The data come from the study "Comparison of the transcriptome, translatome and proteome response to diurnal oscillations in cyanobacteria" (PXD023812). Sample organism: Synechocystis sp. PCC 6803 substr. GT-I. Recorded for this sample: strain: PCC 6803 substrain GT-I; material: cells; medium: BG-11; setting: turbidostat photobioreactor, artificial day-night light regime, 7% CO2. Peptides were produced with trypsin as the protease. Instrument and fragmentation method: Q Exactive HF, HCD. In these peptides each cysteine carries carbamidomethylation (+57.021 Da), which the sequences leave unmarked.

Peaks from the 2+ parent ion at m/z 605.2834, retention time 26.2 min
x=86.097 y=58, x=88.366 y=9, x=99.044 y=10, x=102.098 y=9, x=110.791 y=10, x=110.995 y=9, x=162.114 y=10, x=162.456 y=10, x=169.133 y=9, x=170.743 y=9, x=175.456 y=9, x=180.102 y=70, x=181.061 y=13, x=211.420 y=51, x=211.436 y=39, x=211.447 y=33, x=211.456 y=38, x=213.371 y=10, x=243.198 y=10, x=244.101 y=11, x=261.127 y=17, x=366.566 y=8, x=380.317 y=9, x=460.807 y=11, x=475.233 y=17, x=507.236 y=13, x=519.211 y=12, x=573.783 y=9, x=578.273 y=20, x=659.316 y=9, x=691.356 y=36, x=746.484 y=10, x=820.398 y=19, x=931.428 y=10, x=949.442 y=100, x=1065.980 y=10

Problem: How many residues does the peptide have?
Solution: 10 residues long.

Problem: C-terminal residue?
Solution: That is arginine (R).

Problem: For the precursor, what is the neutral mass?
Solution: The neutral mass is 1208.552 Da, from (m/z − 1.00728) × 2.

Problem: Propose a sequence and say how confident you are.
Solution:
1) IM[Oxidation]EELACTAR, 99%

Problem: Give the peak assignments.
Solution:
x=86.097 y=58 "immonium L/I", x=88.366 y=9 "unknown", x=99.044 y=10 "unknown", x=102.098 y=9 "unknown", x=110.791 y=10 "unknown", x=110.995 y=9 "unknown", x=162.114 y=10 "unknown", x=162.456 y=10 "unknown", x=169.133 y=9 "unknown", x=170.743 y=9 "unknown", x=175.456 y=9 "unknown", x=180.102 y=70 "unknown", x=181.061 y=13 "unknown", x=211.420 y=51 "unknown", x=211.436 y=39 "unknown", x=211.447 y=33 "unknown", x=211.456 y=38 "unknown", x=213.371 y=10 "unknown", x=243.198 y=10 "unknown", x=244.101 y=11 "unknown", x=261.127 y=17 "b2+", x=366.566 y=8 "unknown", x=380.317 y=9 "unknown", x=460.807 y=11 "unknown", x=475.233 y=17 "unknown", x=507.236 y=13 "y4+", x=519.211 y=12 "b4+", x=573.783 y=9 "unknown", x=578.273 y=20 "y5+", x=659.316 y=9 "unknown", x=691.356 y=36 "y6+", x=746.484 y=10 "unknown", x=820.398 y=19 "y7+", x=931.428 y=10 "y8-H2O+", x=949.442 y=100 "y8+", x=1065.980 y=10 "unknown"

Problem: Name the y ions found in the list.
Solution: y4, y5, y6, y7 and y8.

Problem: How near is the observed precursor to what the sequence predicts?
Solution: The computed m/z is 605.2837; the error is therefore -0.6 ppm.

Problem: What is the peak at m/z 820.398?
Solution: m/z 820.398 is labelled y7+, which refers to the last 7 residues (ELACTAR), charge 1+.